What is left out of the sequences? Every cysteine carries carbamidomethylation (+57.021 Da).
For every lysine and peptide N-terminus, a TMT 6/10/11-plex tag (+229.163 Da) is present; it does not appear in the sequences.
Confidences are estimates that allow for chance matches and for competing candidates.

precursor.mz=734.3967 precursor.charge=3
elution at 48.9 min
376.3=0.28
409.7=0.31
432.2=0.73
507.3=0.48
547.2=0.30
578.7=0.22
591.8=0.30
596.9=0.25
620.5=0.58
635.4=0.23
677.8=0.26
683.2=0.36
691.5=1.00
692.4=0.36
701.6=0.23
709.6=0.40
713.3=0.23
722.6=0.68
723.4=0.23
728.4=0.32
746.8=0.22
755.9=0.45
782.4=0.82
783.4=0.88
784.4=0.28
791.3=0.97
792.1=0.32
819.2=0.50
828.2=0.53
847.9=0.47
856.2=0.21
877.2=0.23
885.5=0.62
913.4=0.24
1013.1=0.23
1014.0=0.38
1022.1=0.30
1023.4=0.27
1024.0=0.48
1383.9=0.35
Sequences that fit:
1) SDDRDHLNSLQALMK: confident
Error: +0.3 ppm
Bond coverage: 9 of 14
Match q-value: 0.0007
From protein: Spectrin alpha chain, erythrocytic 1 (Spta1, P08032)
Residues: 1418-1432
Species: Mus musculus
Precursor neutral mass: 2200.168 Da
Stretches of unproven order: S1-D2, R4-D5, H6-N8, L10-Q11
Peak annotations:
ion	m/z
y4	691.5
b12++	791.3
b12-H2O++	782.4
b2	432.2
y13++	885.5
y3	620.5
y12++	828.2
y2	507.3
b13++	847.9
b11++	755.9
y10	1383.9
prec-H2O+++	728.4
b5++	409.7
b3	547.2
b8++	591.8
y1	376.3
b14++	913.4
b9++	635.4
b11-H2O++	746.8

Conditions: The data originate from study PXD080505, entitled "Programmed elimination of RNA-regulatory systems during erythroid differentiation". Organisms in this study: Homo sapiens and Mus musculus. Recorded for this sample: material: sorted blood reticulocytes; method: TMT multiplexed, SPS-MS3 with FAIMS; fraction: BPRP fraction 06. The protein sample was treated with trypsin for digestion. Tandem mass spectra were obtained by CID. MS2 resolution: low (0.5 m/z tolerance).